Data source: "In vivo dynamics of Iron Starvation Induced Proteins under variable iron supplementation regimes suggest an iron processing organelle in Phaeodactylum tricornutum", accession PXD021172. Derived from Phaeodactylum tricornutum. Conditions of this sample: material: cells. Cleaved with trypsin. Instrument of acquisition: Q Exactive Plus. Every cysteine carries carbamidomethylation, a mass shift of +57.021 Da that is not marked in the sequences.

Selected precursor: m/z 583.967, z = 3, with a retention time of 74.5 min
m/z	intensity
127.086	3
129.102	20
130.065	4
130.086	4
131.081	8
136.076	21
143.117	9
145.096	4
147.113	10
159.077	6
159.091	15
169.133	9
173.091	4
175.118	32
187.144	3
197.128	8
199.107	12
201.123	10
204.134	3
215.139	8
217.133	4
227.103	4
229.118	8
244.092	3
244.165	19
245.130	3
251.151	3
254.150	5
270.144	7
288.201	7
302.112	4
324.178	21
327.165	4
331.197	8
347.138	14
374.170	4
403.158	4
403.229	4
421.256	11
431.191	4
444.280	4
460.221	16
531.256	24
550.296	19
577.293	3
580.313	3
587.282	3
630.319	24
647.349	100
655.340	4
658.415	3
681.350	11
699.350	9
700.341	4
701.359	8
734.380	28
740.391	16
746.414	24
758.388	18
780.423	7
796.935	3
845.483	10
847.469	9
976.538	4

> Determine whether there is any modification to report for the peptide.
No modification to report.

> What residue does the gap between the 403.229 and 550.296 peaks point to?
They sit 147.067 apart, and that matches phenylalanine (F) (residue mass 147.068).

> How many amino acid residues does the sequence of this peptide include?
Number of residues: 15.

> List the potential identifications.
ATWDLTSQISPFLDR
Match confidence: 0.99

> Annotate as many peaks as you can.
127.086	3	?
129.102	20	?
130.065	4	?
130.086	4	?
131.081	8	?
136.076	21	?
143.117	9	?
145.096	4	a2
147.113	10	?
159.077	6	?
159.091	15	W immonium
169.133	9	?
173.091	4	b2
175.118	32	y1
187.144	3	?
197.128	8	?
199.107	12	?
201.123	10	?
204.134	3	?
215.139	8	?
217.133	4	?
227.103	4	?
229.118	8	?
244.092	3	?
244.165	19	?
245.130	3	?
251.151	3	?
254.150	5	?
270.144	7	?
288.201	7	?
302.112	4	?
324.178	21	y5^2+
327.165	4	?
331.197	8	?
347.138	14	?
374.170	4	?
403.158	4	int TWD
403.229	4	y3
421.256	11	?
431.191	4	?
444.280	4	?
460.221	16	?
531.256	24	?
550.296	19	y4
577.293	3	?
580.313	3	?
587.282	3	b5
630.319	24	y5-NH3
647.349	100	y5
655.340	4	?
658.415	3	?
681.350	11	?
699.350	9	?
700.341	4	?
701.359	8	?
734.380	28	y6
740.391	16	?
746.414	24	?
758.388	18	?
780.423	7	?
796.935	3	?
845.483	10	?
847.469	9	y7
976.538	4	?

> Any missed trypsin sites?
The peptide contains none.

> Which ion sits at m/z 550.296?
That's y4 at m/z 550.296, in other words the last 4 residues (FLDR), charge 1+.

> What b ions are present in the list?
b2 and b5.

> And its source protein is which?
Eukaryotic translation initiation factor 3 subunit E N-terminal domain-containing protein (PTTT1_LOCUS39589, A0A8J9TBR6), residues 10 to 24.